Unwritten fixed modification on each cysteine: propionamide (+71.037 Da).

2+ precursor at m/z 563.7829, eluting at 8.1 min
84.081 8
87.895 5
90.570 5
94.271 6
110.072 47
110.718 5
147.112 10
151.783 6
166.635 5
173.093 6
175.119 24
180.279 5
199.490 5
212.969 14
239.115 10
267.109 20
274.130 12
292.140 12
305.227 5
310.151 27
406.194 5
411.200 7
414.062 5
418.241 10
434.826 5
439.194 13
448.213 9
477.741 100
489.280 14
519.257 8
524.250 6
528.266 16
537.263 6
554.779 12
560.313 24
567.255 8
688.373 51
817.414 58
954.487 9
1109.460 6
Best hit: ATHEQAAATAR
Match probability: 99%
Modified residues: none | Calculated mass: 1125.5527 Da | Mass error: -1.3 ppm | Explained intensity: 78% | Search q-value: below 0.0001 | Protein match: Epiplakin 1 (EPPK1, A0A3Q1LMV9) | Taxon: Bos taurus | Precursor neutral mass: 1125.551 Da | Stretches of unproven order: A8-A10
Matched peaks: 175.119 = y(1)+, 418.241 = y(4)+, 489.280 = y(5)+, 560.313 = y(6)+, 688.373 = y(7)+, 817.414 = y(8)+, 954.487 = y(9)+, 477.741 = y(9)++, 528.266 = y(10)++, 173.093 = b(2)+, 310.151 = b(3)+, 439.194 = b(4)+, 567.255 = b(5)+, 519.257 = y(10)-H2O++, 292.140 = b(3)-H2O+, 411.200 = a(4)+, 554.779 = precursor-H2O++, 239.115 = internal TH, 267.109 = internal HE, 110.072 = immonium H

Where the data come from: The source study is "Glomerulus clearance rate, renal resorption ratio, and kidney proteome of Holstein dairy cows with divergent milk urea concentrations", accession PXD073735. Organism(s): Bos taurus. The sample: strain: German Holstein; material: kidney cortex and medulla; medium: total mixed ration, 15% crude protein. The protease used was trypsin. For these measurements the instrument was Q Exactive HF.